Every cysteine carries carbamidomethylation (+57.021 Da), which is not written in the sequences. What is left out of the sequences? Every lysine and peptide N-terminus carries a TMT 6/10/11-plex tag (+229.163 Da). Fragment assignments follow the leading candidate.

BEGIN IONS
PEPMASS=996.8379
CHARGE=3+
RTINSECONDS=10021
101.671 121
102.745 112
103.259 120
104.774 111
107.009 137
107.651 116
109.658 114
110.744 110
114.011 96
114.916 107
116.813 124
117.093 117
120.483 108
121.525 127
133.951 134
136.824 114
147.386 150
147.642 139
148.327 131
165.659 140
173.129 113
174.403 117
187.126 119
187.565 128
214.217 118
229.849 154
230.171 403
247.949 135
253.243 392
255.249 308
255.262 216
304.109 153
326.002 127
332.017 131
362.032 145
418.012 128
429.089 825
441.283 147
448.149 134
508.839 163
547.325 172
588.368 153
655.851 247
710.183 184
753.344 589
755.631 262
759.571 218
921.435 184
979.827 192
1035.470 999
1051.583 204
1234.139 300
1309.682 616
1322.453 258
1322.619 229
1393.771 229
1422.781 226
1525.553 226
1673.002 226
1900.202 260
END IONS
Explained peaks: 230.171 whole tag; 753.344 b4; 921.435 b6; 1035.470 b8; 1309.682 y13
First choice: FSCEPAGGLTSLTEPPTGPGFGVRPDL (confidence 60%)
Observed mass: 2987.492 Da

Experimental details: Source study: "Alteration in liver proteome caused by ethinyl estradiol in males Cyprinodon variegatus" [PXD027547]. organism=Cyprinodon variegatus. Sample details: run type: fraction series; material: liver; sex: male; TMT mix: 5 ethinyl estradiol 100 ng/L pools and 5 solvent control (DMSO) pools; time: 7 days exposure. enzyme=trypsin. The data come from LTQ Orbitrap Elite.